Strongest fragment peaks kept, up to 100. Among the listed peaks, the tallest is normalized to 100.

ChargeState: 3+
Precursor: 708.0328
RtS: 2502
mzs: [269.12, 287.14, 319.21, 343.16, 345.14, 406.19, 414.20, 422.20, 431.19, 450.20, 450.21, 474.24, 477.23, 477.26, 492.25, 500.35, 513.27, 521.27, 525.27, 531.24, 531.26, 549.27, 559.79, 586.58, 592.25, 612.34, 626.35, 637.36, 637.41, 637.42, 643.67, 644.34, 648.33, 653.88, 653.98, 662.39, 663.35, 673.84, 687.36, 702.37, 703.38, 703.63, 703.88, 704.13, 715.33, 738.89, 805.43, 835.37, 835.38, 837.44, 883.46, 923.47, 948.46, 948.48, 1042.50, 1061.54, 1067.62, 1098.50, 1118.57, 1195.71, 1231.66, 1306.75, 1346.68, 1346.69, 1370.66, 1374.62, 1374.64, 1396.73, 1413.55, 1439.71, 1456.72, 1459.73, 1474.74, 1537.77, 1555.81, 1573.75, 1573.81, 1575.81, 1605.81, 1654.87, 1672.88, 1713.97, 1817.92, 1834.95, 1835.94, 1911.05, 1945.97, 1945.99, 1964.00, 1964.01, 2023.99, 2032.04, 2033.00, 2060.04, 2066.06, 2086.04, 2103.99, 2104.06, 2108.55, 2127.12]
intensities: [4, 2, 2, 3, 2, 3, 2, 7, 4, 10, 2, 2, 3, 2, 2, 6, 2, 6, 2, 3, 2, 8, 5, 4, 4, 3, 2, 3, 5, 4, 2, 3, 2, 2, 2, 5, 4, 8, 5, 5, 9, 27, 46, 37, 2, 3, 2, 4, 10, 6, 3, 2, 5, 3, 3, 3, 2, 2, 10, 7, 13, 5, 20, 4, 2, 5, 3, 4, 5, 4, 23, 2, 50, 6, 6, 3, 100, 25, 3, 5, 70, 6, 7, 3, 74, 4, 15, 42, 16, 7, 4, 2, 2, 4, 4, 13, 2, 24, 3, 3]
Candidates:
#1 GTQYVVQDLGIIKDDASN[Deamidated]GK - 0.95
PTMs: deamidation on N18 | Share of listed intensity explained: 57% | Bond coverage: 14 of 19 | From protein: T9SS C-terminal target domain-containing protein (D1632_00030, A0A3M7LGI3) | Protein positions: 165-184 | Taxon: Chryseobacterium nematophagum | Neutral mass: 2121.077 Da | Residues whose order the peaks leave open: G1-T2, K13-D14, S17-K20
What each peak is: y_15 (1573.81), y_17 (1835.94), y_16 (1672.88), y_14 (1474.74), y_18-H2O (1945.99), y_14-H2O (1456.72), y_13 (1346.68), y_18 (1964.00), y_12 (1231.66), y_11 (1118.57), b_4 (450.20), y_8 (835.38), y_13(2+) (673.84), b_5 (549.27), a_4 (422.20), y_17-H2O (1817.92), a_5 (521.27), y_15-H2O (1555.81), y_9 (948.46), y_16-H2O (1654.87), y_11(2+) (559.79), b_3-H2O (269.12), y_6 (592.25), y_4 (406.19), y_5 (477.23), b_10 (1061.54), int. VQD (343.16), y_7-H2O(2+) (345.14), b_6 (648.33), int. QDLG (414.20), b_5-H2O (531.26), b_3 (287.14)

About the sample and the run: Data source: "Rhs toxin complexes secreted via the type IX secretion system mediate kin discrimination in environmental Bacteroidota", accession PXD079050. Sampled organism(s): Chryseobacterium nematophagum. Enzyme: trypsin. Acquired on timsTOF HT.